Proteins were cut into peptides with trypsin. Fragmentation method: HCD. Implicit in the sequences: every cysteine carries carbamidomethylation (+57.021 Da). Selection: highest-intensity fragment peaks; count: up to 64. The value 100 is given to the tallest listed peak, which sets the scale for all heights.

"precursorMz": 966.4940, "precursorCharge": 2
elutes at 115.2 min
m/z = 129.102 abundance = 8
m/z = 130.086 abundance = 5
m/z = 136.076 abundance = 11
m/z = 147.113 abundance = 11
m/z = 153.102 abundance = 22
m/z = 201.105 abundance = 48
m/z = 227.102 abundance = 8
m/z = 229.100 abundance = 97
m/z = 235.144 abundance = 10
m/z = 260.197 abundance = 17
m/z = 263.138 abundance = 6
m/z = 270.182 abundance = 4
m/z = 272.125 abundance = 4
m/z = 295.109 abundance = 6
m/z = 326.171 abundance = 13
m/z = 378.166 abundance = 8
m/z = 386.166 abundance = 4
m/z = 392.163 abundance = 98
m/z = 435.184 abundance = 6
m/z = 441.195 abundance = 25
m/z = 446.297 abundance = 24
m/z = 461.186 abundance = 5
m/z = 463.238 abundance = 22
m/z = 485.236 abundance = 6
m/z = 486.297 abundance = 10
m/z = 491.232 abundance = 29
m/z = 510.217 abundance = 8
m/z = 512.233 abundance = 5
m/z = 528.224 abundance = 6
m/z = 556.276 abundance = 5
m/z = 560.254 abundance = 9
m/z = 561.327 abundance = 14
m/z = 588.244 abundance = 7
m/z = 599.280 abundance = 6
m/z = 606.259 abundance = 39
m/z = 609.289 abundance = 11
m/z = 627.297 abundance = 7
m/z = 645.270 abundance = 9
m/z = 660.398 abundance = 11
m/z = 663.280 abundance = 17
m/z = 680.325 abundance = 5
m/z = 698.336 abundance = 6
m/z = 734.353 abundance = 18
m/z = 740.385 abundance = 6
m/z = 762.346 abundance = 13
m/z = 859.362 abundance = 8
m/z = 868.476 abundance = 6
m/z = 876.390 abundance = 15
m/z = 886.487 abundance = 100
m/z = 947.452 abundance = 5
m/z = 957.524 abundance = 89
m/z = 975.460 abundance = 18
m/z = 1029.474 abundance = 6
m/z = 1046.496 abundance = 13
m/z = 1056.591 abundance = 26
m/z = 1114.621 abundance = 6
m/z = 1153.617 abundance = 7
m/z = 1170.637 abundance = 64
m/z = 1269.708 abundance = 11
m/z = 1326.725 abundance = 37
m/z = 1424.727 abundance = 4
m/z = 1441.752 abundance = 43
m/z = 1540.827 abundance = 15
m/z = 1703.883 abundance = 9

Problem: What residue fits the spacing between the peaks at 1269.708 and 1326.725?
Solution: Gap of 57.017 observed, consistent with residue mass 57.021 for glycine (G).

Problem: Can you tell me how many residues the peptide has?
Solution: It has 18 residues.

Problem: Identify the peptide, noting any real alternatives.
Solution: PMYVDGVNVAPEVDSVLK (0.99)

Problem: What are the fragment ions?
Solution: [(129.102, "y1-H2O"), (130.086, "y1-NH3"), (136.076, "imm. Y"), (147.113, "y1"), (201.105, "a2"), (227.102, "int(PE)"), (229.100, "b2"), (235.144, "int(YV-CO)"), (260.197, "y2"), (263.138, "int(YV)"), (272.125, "int(VDG)"), (295.109, "int(MY)"), (326.171, "int(PEV)"), (378.166, "int(YVD)"), (386.166, "int(DGVN)"), (392.163, "b3"), (435.184, "int(YVDG)"), (441.195, "int(PEVD)"), (446.297, "y4"), (463.238, "a4"), (491.232, "b4"), (561.327, "y5"), (588.244, "b5-H2O"), (606.259, "b5"), (627.297, "int(PEVDSV)"), (645.270, "b6-H2O"), (660.398, "y6"), (663.280, "b6"), (734.353, "a7"), (762.346, "b7"), (859.362, "b8-NH3"), (868.476, "y8-H2O"), (876.390, "b8"), (886.487, "y8"), (957.524, "y9"), (975.460, "b9"), (1029.474, "b10-NH3"), (1046.496, "b10"), (1056.591, "y10"), (1153.617, "y11-NH3"), (1170.637, "y11"), (1269.708, "y12"), (1326.725, "y13"), (1424.727, "y14-NH3"), (1441.752, "y14"), (1540.827, "y15"), (1703.883, "y16")]